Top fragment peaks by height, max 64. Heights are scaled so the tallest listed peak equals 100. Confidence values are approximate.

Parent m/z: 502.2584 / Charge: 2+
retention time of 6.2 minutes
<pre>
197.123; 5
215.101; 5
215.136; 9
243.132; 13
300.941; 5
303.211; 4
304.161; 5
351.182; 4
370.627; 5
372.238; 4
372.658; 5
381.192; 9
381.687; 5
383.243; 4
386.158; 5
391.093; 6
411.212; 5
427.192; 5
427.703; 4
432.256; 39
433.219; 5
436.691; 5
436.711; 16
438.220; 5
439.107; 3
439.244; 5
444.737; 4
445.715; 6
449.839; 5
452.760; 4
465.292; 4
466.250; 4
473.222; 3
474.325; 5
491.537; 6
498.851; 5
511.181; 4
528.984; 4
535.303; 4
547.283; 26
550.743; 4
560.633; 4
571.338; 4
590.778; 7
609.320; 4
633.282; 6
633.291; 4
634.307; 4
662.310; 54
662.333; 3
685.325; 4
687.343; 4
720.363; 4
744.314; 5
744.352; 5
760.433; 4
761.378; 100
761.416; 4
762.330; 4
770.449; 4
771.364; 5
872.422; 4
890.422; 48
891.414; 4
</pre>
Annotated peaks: y2 +RK 303.211, y3 +E 432.256, y4 +D 547.283, y5 +D 662.310, y6 +V 761.378, y6(2+) 381.192, y7 +E 890.422, y7(2+) 445.715, b2 +IE 243.132, y6-NH3 744.352, y7-H2O(2+) 436.711, a2 215.136, VD internal 215.101
First choice: IEVDDERK (confidence 0.99)
PTMs: none
Calculated mass: 1002.4982 Da
Matched intensity: 60%
Backbone bonds with an ion: 6 of 7
Protein match: Small ribosomal subunit protein eS6 (Rps6, P62754)
Residues: 16-23
Order not fixed by the main ion series: R7-K8

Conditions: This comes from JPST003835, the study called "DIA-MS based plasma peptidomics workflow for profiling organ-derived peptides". Taxonomy: Mus musculus. Conditions of this sample: material: pancreas; extract: endogenous peptide extract. The experiment did not involve protease digestion of the sample. The instrument used was timsTOF HT.